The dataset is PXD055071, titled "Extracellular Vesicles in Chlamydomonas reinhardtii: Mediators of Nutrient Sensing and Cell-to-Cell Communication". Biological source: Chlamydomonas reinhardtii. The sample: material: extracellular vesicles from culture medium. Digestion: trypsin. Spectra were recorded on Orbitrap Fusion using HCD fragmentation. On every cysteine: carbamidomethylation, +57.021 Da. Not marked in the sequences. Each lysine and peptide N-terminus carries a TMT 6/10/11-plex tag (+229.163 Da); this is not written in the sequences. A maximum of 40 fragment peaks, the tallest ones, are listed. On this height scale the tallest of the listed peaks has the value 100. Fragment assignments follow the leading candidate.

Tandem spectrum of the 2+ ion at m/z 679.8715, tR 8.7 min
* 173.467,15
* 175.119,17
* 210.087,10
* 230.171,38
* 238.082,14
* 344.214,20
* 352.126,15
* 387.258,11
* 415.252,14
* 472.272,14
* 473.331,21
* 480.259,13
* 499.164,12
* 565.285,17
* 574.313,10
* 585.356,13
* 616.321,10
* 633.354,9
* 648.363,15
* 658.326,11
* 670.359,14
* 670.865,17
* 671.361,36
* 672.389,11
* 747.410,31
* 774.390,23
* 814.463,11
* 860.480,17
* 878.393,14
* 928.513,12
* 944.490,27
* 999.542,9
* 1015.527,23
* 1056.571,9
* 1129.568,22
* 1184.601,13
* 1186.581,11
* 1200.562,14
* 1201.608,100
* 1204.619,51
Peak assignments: {"175.119": "y1", "616.321": "y8", "774.390": "y10", "944.490": "y12", "1015.527": "y13", "344.214": "b1", "415.252": "b2", "472.272": "b3", "585.356": "b4", "672.389": "b5", "814.463": "b7", "928.513": "b9", "999.542": "b10", "1056.571": "b11", "387.258": "a2", "670.865": "p-H2O²⁺", "671.361": "p-NH3²⁺", "230.171": "cleaved tag"}
Possible identities:
  NAGLSAAGGAGAGR | 99%
Monoisotopic mass: 1357.7265 Da | Explained intensity: 41% | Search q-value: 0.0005 | Protein: SPX domain-containing protein (CHLRE_09g402775v5, A0A2K3DF66) | Residues: 582-595 | Species: Chlamydomonas reinhardtii